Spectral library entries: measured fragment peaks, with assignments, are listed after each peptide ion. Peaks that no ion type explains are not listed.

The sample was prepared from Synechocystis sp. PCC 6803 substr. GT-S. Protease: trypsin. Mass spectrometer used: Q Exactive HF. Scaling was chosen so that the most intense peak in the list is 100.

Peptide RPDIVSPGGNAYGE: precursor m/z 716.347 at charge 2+
(136.076 | 100) = imm Y
(148.060 | 17) = y1
(187.072 | 6) = y2-H2O
(205.081 | 35) = y2
(221.093 | 10) = internal-YG
(326.144 | 16) = internal-PGGN
(341.181 | 9) = internal-VSPG
(368.145 | 29) = y3
(369.187 | 10) = b3
(397.182 | 6) = internal-PGGNA
(482.273 | 11) = b4
(497.260 | 35) = b10++
(532.778 | 84) = b11++
(581.340 | 46) = b5
(650.359 | 15) = b6-H2O
(668.372 | 52) = b6
(764.319 | 19) = y8
(822.443 | 4) = b8
(851.348 | 13) = y9
(879.468 | 6) = b9
(993.510 | 18) = b10
(1064.548 | 86) = b11
P(correct): 99%

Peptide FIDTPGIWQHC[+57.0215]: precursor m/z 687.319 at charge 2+
(110.072 | 3) = imm H
(120.081 | 50) = imm F
(155.081 | 1) = internal-PG
(159.092 | 2) = imm W
(179.048 | 4) = y1
(189.087 | 3) = internal-DT-CO
(201.123 | 4) = internal-ID-CO
(217.082 | 15) = internal-DT
(229.118 | 3) = internal-ID
(233.165 | 100) = a2
(261.159 | 30) = b2
(268.166 | 2) = internal-PGI
(298.096 | 1) = y2-H2O
(312.155 | 1) = internal-IDT-H2O
(315.145 | 2) = internal-WQ
(316.107 | 23) = y2
(330.165 | 3) = internal-IDT
(376.186 | 23) = b3
(426.156 | 4) = y3-H2O
(427.140 | 6) = y3-NH3
(444.165 | 7) = y3
(449.201 | 12) = y7++
(452.205 | 3) = internal-WQH
(454.246 | 1) = internal-PGIW
(459.224 | 3) = b4-H2O
(477.234 | 11) = b4
(490.722 | 2) = y8-H2O++
(499.731 | 3) = y8++
(548.236 | 4) = y9-H2O++
(582.303 | 5) = internal-PGIWQ
(630.244 | 17) = y4
(678.317 | 2) = precursor-H2O++
(719.362 | 9) = internal-PGIWQH
(743.326 | 3) = y5
(800.348 | 9) = y6
(897.402 | 67) = y7
(998.450 | 11) = y8
(1095.468 | 7) = y9-H2O
(1113.477 | 31) = y9
(1226.563 | 1) = y10
P(correct): 99%